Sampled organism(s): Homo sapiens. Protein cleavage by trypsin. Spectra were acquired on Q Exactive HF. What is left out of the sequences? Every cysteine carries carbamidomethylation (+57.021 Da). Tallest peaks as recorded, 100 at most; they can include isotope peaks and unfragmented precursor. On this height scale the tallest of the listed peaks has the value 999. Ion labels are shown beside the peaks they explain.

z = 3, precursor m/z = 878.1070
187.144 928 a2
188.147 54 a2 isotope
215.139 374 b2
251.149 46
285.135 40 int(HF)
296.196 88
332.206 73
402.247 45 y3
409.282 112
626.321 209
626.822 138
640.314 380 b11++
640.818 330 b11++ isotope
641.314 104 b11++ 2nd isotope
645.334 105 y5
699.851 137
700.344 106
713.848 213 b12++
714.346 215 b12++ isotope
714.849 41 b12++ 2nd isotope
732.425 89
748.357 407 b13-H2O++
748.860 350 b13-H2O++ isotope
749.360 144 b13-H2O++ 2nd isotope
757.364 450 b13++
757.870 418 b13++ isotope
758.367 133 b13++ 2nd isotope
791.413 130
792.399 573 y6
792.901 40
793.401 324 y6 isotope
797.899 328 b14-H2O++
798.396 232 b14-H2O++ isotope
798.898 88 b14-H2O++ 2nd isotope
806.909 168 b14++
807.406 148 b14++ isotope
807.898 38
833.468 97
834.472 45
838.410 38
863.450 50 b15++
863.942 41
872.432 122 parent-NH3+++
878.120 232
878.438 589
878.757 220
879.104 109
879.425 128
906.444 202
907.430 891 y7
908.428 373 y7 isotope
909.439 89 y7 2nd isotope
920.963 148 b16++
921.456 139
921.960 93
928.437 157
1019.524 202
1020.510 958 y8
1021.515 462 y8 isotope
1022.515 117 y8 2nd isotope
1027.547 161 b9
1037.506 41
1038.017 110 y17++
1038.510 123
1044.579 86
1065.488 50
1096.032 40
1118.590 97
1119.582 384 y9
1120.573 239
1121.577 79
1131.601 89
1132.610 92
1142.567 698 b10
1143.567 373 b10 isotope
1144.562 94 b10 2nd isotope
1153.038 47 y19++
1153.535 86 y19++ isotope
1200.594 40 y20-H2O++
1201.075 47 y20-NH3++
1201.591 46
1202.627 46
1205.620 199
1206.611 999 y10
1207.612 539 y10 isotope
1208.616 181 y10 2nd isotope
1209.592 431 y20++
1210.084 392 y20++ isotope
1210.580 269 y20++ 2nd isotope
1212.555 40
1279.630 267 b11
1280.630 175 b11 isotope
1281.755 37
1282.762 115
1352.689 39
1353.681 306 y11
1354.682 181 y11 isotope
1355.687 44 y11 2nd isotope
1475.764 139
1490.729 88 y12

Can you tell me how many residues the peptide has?
22 residues in total.

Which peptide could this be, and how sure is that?
TILDDLRAEDHFSVIDFNQ[Deamidated]NIR
Est. probability: 0.95

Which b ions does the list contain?
b2, b9, b10, b11, b12, b13, b14, b15 and b16.